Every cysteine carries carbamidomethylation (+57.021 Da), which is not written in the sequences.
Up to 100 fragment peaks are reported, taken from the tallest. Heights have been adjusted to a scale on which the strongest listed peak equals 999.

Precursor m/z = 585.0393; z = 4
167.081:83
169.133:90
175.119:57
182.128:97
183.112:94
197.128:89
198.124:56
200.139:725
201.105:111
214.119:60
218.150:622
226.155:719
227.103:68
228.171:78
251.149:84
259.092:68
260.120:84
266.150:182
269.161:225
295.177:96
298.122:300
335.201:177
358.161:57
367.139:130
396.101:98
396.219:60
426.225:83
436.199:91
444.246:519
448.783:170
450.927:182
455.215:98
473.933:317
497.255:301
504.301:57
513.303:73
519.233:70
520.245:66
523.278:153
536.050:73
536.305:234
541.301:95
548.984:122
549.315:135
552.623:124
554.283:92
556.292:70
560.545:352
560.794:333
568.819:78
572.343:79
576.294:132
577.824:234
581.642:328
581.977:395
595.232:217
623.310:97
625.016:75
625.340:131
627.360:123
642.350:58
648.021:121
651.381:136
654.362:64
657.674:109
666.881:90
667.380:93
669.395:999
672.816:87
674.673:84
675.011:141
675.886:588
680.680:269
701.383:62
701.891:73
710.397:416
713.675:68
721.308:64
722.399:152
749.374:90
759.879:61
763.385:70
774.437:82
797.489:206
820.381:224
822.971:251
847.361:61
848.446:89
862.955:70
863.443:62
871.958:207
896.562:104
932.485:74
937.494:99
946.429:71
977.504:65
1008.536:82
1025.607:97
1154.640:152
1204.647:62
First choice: AKS(+79.97)PMPKS(+79.97)PVEEVKPKPEAK
Reliability: high
Modified residues: phosphorylation on S3 and phosphorylation on S8 | Elemental formula: C97H167N25O35P2S | Monoisotopic mass: 2336.1252 Da | Bond coverage: 14 of 19 | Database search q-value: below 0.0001 | Protein match: Neurofilament medium polypeptide (Nefm, P08553) | Location: 603-622 | Species: Mus musculus | Measured neutral mass: 2336.128 Da | Order taken from the database: A1-K2, P4-M5, P6-K7, P17-E18, A19-K20
Fragment ions:
PV-CO internal	169.133
b2-H2O	182.128
b2-NH3	183.112
PV internal	197.128
b2	200.139
y2	218.150
PK internal	226.155
PE internal	227.103
VK internal	228.171
EE internal	259.092
b3-H3PO4	269.161
b5^2	298.122
y6^2	335.201
VEE internal	358.161
b3	367.139
S(+79.97)PM internal	396.101
y4	444.246
y8^2	448.783
y12^3	450.927
PVEE internal	455.215
b5-H3PO4	497.255
y9-H2O^2	504.301
y9^2	513.303
PVEEV internal	554.283
precursor-H3PO4^4	560.545
precursor-H3PO4^4 13C	560.794
y10-H2O^2	568.819
y5	572.343
y10^2	577.824
y15^3	581.642
y15^3 13C	581.977
b5	595.232
y11^2	627.360
y6-H2O	651.381
y17^3	657.674
y12-H2O^2	666.881
y12-NH3^2	667.380
y6	669.395
y12^2	675.886
y13-H3PO4^2	710.397
b7-H3PO4	722.399
y7	797.489
b7	820.381
y15-H3PO4^2	822.971
y15-H2O^2	862.955
y15-NH3^2	863.443
y15^2	871.958
y8	896.562
y9	1025.607
y10	1154.640

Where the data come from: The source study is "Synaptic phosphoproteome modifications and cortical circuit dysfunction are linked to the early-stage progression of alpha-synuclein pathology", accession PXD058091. The sample comes from Mus musculus. For digestion, trypsin was used. These are HCD spectra acquired on Orbitrap Fusion Lumos.